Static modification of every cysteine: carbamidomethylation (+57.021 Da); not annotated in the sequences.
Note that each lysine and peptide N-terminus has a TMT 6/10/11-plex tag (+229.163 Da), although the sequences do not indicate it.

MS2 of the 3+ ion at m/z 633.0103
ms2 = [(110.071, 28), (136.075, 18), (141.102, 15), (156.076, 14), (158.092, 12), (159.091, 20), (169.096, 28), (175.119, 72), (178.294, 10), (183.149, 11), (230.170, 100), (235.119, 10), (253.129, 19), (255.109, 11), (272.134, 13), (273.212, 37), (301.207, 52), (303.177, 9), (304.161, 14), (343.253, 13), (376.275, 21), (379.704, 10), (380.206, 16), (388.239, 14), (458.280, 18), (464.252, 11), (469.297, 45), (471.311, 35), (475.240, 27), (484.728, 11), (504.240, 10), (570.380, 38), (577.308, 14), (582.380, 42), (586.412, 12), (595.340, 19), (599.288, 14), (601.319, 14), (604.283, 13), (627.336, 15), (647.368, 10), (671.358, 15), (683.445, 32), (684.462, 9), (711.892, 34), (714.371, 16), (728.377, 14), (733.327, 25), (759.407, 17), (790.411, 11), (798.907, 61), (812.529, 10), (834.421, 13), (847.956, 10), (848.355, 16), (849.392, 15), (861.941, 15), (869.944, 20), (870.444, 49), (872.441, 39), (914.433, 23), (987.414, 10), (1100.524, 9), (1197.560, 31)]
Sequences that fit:
#1 APALTPIRDEEWNR [high]
PTMs: only the fixed ones; Mass error: +1.8 ppm; Backbone bonds with an ion: 8 of 13; Protein match: Lipolysis-stimulated lipoprotein receptor (Lsr, Q99KG5); Residues: 392-405; Residues whose order the peaks leave open: P2-A3, T5-R8, W12-N13
Marked peaks: {"141.10": "internal PA-CO", "158.09": "y1-NH3", "159.09": "imm. W", "169.10": "internal PA", "175.12": "y1", "230.17": "intact tag", "272.13": "y2-NH3", "273.21": "a1", "301.21": "b1", "469.30": "b3", "475.24": "y3", "582.38": "b4", "599.29": "y9-NH3²⁺", "604.28": "y4", "627.34": "prec-NH3³⁺", "647.37": "b10²⁺", "711.89": "b11²⁺", "733.33": "y5", "798.91": "y13²⁺", "848.36": "y6", "1197.56": "y9-NH3"}

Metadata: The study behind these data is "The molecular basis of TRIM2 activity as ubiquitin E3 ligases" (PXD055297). Species in the dataset: Homo sapiens and Mus musculus. Sample conditions: method: TMT isobaric labelling, high pH reversed-phase fractionation, nanoLC-MS/MS DDA; fraction: fraction 10. The protease here was trypsin. Note that fragmentation was by HCD.